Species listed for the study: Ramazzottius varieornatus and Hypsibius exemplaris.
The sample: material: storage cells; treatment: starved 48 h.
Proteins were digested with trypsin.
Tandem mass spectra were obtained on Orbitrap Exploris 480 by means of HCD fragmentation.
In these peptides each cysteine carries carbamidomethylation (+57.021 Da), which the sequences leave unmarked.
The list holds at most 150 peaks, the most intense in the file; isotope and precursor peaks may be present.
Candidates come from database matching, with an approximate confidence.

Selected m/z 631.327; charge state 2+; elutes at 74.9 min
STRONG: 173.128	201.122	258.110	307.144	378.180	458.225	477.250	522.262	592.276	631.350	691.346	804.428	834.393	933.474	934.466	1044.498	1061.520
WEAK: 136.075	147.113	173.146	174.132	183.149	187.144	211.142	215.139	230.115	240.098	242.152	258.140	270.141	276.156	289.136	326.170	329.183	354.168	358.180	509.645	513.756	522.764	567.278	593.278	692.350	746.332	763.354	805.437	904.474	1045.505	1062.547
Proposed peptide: SIQEIVDVACK
ID confidence: 0.99
Modified residues: only the fixed ones
Molecular formula: C53H92N14O19S
Monoisotopic mass: 1260.6384 Da
Matched intensity: 70%
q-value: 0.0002
Source protein: BtpA (RvY_07828-1, A0A1D1V8K1)
Location: 40-50
Species: Ramazzottius varieornatus
Neutral mass: 1260.639 Da
Stretches of unproven order: S1-I2
Labelled peaks: 147.113 [y1+], 173.128 [a2+], 174.132 [a2+ 13C], 201.122 [b2+], 230.115 [internal QE-CO], 240.098 [internal QE-H2O], 242.152 [internal IQ], 258.110 [internal QE], 307.144 [y2+], 329.183 [b3+], 378.180 [y3+], 458.225 [b4+], 477.250 [y4+], 522.262 [y9-H2O++], 522.764 [y9-H2O++ 13C], 592.276 [y5+], 593.278 [y5+ 13C], 691.346 [y6+], 692.350 [y6+ 13C], 804.428 [y7+], 805.437 [y7+ 13C], 933.474 [y8+], 1044.498 [y9-NH3+], 1045.505 [y9-NH3+ 13C], 1061.520 [y9+]